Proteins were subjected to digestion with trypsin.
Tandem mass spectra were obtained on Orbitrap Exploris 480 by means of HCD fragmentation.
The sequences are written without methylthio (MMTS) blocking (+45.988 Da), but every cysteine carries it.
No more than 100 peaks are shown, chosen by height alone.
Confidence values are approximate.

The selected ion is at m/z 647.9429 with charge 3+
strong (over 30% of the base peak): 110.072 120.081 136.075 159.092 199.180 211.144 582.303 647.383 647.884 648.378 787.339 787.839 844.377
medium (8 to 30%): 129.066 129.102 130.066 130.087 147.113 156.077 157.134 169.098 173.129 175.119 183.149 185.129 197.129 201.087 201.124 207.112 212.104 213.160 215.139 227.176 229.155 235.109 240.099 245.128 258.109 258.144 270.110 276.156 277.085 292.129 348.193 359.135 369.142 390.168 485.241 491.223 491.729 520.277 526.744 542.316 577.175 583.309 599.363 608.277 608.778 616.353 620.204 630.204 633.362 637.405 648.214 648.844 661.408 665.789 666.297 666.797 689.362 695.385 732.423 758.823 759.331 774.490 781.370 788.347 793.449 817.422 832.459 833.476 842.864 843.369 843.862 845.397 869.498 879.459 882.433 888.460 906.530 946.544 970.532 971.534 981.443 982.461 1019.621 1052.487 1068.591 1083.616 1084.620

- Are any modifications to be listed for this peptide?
  Affirmative: cyclisation to pyroglutamate on the N-terminus.

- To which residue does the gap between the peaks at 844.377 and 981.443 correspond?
  The match is histidine (H): gap 137.066, residue mass 137.059.

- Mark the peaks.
  y1 +R 175.12 | y3 +YF 485.24 | y4 +P 582.30 | y5 +L 695.39 | y5++ 348.19 | y6 +C 844.38 | y7 +H 981.44 | y7++ 491.22 | y8 +A 1052.49 | y8++ 526.74 | y9++ +Y 608.28 | y10++ +D 665.79 | y11++ +W 758.82 | y12++ +G 787.34 | b3 +(-17.03)-QGA 240.10 | b4 +E 369.14 | y13-H2O++ 842.86 | a3 212.10 | internal GAE 258.11 | internal GWD 359.14 | H immonium 110.07 | F immonium 120.08 | Y immonium 136.08 | W immonium 159.09 | y7++ 13C 491.73 | y4 13C 583.31 | y9++ 13C 608.78 | y11++ 13C 759.33 | y12++ 13C 787.84 | y12++ 13C2 788.35 | y13-H2O++ 13C 843.37

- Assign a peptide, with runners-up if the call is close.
  #1 (-17.03)-QGAEGWDYAHCLPYFR 0.99

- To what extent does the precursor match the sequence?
  We calculate m/z 647.9398, so the error is +4.9 ppm.

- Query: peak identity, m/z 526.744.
  m/z 526.744 is identified as y8++, representing the last 8 residues (AHCLPYFR), charge 2+.

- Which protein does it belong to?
  Choline dehydrogenase, mitochondrial (Chdh, Q6UPE0), residues 158 to 173.